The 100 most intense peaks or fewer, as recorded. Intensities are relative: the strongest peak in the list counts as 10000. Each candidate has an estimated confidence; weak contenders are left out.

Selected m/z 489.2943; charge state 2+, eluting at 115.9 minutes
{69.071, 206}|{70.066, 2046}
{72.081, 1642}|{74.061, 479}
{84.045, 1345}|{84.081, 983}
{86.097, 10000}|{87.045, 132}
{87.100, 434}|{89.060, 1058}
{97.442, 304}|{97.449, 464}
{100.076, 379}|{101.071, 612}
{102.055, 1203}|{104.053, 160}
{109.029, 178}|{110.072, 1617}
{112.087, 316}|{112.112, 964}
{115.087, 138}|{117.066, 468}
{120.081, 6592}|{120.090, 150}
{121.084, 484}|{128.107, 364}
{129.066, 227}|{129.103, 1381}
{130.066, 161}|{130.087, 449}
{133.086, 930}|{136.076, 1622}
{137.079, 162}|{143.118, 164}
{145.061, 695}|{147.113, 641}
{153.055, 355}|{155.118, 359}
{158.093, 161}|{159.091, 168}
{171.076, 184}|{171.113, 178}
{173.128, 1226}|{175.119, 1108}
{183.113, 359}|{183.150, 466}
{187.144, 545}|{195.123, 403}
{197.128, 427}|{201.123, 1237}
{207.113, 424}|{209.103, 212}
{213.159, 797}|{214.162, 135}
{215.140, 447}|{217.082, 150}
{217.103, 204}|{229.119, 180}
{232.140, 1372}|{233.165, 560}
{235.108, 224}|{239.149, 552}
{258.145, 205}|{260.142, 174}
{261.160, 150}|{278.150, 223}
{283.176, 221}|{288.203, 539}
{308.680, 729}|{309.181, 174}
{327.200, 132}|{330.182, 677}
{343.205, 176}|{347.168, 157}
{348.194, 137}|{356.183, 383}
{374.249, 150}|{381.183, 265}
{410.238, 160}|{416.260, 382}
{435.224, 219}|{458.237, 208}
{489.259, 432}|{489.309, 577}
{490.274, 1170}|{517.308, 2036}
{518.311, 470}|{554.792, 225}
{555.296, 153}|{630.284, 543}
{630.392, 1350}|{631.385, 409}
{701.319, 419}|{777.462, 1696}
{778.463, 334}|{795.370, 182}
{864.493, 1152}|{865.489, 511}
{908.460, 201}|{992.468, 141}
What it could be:
1) LSFLTQLR (prob. 0.99)
Modifications: none; Formula: C45H76N12O12; Monoisotopic mass: 976.5706 Da; Bond coverage: 7 of 7; Protein: WD repeat and FYVE domain-containing protein 3 (Wdfy3, Q6VNB8); Residues: 3141-3148; Taxon: Mus musculus; Order not fixed by the main ion series: none
Fragment matches: imm(T) 74.061; imm(Q-NH3) 84.045; imm(L/I) 86.097; imm(L/I) M+1 87.100; imm(Q) 101.071; imm(R-NH3) 112.087; imm(F) 120.081; imm(F) M+1 121.084; y1-NH3 158.093; a2 173.128; y1 175.119; b2-H2O 183.113; internal-LT-CO 187.144; internal-LT-H2O 197.128; b2 201.123; internal-SF-CO 207.113; internal-LT 215.140; internal-FL-CO 233.165; internal-SF 235.108; internal-FL 261.160; y2 288.203; b3-H2O 330.182; b3 348.194; y3 416.260; y4 517.308; y4 M+1 518.311; y5 630.392; y6 777.462; y6 M+1 778.463; y7 864.493; y7 M+1 865.489

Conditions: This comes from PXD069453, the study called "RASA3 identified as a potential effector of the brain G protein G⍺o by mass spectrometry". The material is from Mus musculus. Recorded for this sample: material: whole brain lysate immunoprecipitate; treatment: anti-Gαo IP, GDP; dose: 100 µM nucleotide; extract: gel plug in-gel tryptic digest. Proteins were cut into peptides with trypsin. Instrument used: Q Exactive Plus. Fragmentation used: HCD.